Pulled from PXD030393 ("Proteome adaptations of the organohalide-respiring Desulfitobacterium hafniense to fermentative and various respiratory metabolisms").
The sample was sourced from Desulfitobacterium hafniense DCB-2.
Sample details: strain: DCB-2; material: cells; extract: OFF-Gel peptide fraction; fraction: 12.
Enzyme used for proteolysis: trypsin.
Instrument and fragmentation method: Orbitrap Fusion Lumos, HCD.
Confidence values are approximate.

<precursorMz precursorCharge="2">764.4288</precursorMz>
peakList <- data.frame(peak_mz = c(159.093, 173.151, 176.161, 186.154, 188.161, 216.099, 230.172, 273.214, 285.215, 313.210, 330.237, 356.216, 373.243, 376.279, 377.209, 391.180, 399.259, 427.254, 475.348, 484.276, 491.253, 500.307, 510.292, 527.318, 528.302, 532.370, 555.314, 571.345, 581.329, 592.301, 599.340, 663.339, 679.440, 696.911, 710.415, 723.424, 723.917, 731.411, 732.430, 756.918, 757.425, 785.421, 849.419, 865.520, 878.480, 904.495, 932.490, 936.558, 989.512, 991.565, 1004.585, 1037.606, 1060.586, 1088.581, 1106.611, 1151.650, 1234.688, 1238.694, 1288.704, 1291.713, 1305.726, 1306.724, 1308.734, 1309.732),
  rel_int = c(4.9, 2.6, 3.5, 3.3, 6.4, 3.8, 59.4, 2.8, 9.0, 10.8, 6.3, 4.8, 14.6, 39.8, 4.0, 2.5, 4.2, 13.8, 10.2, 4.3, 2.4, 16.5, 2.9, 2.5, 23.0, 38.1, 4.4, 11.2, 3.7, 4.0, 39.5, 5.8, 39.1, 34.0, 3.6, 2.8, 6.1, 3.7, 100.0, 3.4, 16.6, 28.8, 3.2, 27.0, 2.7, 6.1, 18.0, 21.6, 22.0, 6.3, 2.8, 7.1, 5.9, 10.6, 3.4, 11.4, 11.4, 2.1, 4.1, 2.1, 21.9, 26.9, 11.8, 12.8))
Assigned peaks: y_1 +K[TMT6plex] at 376.279, y_2 +V at 475.348, y_3 +G at 532.370, y_4 +F at 679.440, y_5 +W at 865.520, y_6 +A at 936.558, y_7 +T at 1037.606, y_8 +N at 1151.650, b_1 +[TMT6plex]-M[Oxidation] at 377.209, b_2 +N at 491.253, b_3 +T at 592.301, b_4 +A at 663.339, b_5 +W at 849.419, b_2-64 at 427.254, b_3-64 at 528.302, b_4-64 at 599.340, b_5-64 at 785.421, b_6-64 at 932.490, b_7-64 at 989.512, b_8-64 at 1088.581, p-64^2 at 732.430, internal WFG at 391.180, imm W at 159.093, cleaved tag at 230.172
Sequences that fit:
1) [TMT6plex]-M[Oxidation]NTAWFGVK[TMT6plex]	0.99
Explained intensity: 63% | Species: Desulfitobacterium hafniense | Precursor neutral mass: 1526.843 Da